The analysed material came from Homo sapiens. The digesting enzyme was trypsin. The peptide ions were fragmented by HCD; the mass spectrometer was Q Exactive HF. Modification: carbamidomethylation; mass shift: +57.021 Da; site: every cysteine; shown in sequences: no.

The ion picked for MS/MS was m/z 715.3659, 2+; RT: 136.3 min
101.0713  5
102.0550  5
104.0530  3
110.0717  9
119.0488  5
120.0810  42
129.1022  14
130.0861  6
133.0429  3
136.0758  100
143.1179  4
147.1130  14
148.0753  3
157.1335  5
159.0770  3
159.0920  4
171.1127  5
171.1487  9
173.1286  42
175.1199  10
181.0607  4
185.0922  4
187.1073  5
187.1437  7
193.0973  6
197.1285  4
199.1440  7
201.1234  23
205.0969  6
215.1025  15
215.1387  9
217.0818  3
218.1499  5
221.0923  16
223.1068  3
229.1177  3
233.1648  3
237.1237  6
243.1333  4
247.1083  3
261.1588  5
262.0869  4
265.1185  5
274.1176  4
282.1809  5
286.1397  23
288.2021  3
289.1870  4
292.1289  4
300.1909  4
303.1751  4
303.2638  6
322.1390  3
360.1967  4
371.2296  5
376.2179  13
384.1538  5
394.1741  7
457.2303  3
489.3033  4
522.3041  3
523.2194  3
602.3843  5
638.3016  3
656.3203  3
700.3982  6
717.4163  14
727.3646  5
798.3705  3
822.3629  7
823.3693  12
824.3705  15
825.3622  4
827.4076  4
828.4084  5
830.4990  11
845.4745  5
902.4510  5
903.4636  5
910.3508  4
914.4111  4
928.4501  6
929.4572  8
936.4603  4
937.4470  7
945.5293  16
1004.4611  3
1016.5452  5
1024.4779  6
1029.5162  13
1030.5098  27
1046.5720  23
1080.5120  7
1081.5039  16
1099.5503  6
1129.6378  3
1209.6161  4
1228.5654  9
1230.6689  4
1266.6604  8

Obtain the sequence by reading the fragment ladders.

The precursor sits at m/z 715.3659 with charge 2+, so the neutral mass is 1428.717 Da.

y ions in order from the C-terminus, measured from water plus a proton (19.018):
y1 147.1130: +128.0952 = K
y2 218.1499: +71.0369 = A
y3 289.1870: +71.0371 = A
y4 376.2179: +87.0309 = S
y5 489.3033: +113.0854 = L/I
y6 602.3843: +113.0810 = L/I
y7 717.4163: +115.0320 = D
y8 830.4990: +113.0827 = L/I
y9 945.5293: +115.0303 = D
y10 1046.5720: +101.0427 = T
y12 1266.6604: +220.0884 = a gap, perhaps G + Y
Subtracting the last y ion from MH+: 163.06 = Y

b series (read from the N-terminus; start 1.007, a proton):
b2 221.0923: +220.0850 = a gap, perhaps G + Y
b3 384.1538: +163.0615 = Y

Joining the ladders at b 221.0923 and y 1266.6604: 57.02 = G

YGYTDIDLLSAAK is the matched peptide, and its calculated mass is 1428.714 Da. The masses do not tell L from I, so that choice is not read from the ladders.

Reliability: 0.99
What each peak is: y1-H2O (129.10); y1-NH3 (130.09); Imm-Y (136.08); y1 (147.11); a2 (193.10); y2-NH3 (201.12); y2 (218.15); b2 (221.09); y3 (289.19); internal-GYT (322.14); y4 (376.22); b3 (384.15); internal-DIDL (457.23); y5 (489.30); y6 (602.38); y7 (717.42); y8 (830.50); y9 (945.53); y10 (1046.57); y12 (1266.66)